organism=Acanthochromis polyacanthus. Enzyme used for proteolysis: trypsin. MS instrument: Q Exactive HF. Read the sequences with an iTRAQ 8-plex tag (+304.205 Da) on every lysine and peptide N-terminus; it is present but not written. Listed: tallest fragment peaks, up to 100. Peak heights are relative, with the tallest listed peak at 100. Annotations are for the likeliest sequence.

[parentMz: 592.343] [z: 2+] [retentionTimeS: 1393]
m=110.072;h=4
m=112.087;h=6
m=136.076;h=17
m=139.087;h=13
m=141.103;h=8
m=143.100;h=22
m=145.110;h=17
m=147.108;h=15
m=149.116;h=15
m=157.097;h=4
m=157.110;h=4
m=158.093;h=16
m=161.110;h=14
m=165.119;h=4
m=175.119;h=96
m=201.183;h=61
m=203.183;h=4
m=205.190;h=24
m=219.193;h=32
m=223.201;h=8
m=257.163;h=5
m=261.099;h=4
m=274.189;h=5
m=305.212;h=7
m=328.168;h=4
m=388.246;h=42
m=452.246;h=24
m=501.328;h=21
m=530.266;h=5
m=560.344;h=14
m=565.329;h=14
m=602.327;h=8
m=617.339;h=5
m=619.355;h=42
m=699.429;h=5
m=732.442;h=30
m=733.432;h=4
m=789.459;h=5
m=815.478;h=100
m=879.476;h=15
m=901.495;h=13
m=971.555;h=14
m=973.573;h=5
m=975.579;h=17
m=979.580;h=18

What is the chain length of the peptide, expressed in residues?
It has 7 residues.

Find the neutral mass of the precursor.
From (m/z − 1.00728) × 2 we get 1182.671 Da.

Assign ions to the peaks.
175.119 is y1+; 619.355 is y5+; 732.442 is y6+; 452.246 is b1+; 158.093 is y1-NH3+; 560.344 is precursor-CH4SO++; 565.329 is b2+; 602.327 is y5-NH3+; 305.212 is cleaved tag; 112.087 is R-NH3 immonium; 274.189 is y2+; 257.163 is y2-NH3+; 699.429 is b4-CH4SO+; 157.110 is y1-H2O+

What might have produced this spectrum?
M[+15.9949]LPTFVR
Estimated probability: 0.95

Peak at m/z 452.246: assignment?
It is b1+ at m/z 452.246: the first residue (M), charge 1+.

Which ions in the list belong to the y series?
y1, y2, y5 and y6.